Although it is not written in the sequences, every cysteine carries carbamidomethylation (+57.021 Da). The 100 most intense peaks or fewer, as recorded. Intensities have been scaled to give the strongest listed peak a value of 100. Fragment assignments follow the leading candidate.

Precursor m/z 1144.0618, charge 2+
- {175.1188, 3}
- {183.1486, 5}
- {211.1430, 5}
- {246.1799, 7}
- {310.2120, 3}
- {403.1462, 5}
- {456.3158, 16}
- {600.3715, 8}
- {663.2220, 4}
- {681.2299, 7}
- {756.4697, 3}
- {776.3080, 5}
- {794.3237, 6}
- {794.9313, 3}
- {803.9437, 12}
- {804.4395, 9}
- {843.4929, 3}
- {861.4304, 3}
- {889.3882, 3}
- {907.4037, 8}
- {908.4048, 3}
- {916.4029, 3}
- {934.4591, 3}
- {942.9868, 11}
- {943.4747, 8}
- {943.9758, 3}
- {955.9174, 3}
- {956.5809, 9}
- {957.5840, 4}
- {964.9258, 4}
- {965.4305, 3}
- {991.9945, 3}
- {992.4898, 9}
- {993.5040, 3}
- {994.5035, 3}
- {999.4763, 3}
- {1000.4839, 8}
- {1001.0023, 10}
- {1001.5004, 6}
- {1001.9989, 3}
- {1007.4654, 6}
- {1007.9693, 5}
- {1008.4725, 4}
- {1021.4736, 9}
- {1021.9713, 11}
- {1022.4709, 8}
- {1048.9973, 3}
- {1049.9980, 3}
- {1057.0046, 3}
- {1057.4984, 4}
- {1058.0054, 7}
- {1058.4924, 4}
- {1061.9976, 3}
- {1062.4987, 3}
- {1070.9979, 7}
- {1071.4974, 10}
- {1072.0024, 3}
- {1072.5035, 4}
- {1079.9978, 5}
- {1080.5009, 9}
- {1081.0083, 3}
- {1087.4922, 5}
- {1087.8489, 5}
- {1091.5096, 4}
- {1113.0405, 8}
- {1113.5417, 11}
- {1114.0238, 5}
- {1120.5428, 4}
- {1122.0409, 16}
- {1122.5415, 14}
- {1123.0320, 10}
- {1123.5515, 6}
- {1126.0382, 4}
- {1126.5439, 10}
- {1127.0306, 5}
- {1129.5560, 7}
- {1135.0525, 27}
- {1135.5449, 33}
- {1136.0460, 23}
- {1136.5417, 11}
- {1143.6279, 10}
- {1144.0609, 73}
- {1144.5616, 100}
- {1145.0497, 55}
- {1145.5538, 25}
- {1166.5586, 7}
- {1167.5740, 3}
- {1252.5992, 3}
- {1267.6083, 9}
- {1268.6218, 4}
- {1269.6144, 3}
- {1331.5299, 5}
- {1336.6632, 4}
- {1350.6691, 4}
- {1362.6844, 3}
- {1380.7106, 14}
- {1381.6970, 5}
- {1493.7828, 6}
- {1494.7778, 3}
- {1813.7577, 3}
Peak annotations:
* 183.1486 = internal PI-CO
* 211.1430 = internal PI
* 246.1799 = y2
* 310.2120 = internal PIV
* 403.1462 = b4
* 456.3158 = y4
* 600.3715 = y6
* 663.2220 = b6-H2O
* 681.2299 = b6
* 756.4697 = y8
* 776.3080 = b7-H2O
* 794.3237 = b7
* 794.9313 = y16-H2O^2+
* 803.9437 = y16^2+
* 804.4395 = y16^2+ isotope
* 843.4929 = y9
* 889.3882 = b8-H2O
* 907.4037 = b8
* 908.4048 = b8 isotope
* 934.4591 = y18-NH3^2+
* 942.9868 = y18^2+
* 956.5809 = y10
* 957.5840 = y10 isotope
* 991.9945 = y19-NH3^2+
* 1000.4839 = y19^2+
* 1048.9973 = y20-H2O^2+
* 1058.0054 = y20^2+
* 1135.0525 = p-H2O^2+
* 1135.5449 = p-H2O^2+ isotope
* 1136.0460 = p-H2O^2+ 2nd isotope
* 1136.5417 = p-H2O^2+ 3rd isotope
* 1144.0609 = p^2+
* 1144.5616 = p^2+ isotope
* 1166.5586 = y12
* 1267.6083 = y13
* 1268.6218 = y13 isotope
* 1269.6144 = y13 2nd isotope
* 1331.5299 = b12
* 1362.6844 = y14-H2O
* 1380.7106 = y14
* 1493.7828 = y15
* 1494.7778 = y15 isotope
* 1813.7577 = b18-H2O
First choice: TADDYDLILTGDLSGVGSPIVK + a potassium ion in place of a proton (+37.956 Da) (site open)
Confidence: 0.90
Competing matches: nothing close
Measured neutral mass: 2286.109 Da

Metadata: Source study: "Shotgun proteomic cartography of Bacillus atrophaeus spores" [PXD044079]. Material from Bacillus atrophaeus ATCC 9372 was analysed. Sample conditions: strain: ATCC 9372; material: spores; extract: SDS-PAGE single band, trypsin digest. Digestion protease: trypsin. Instrument: Q Exactive HF.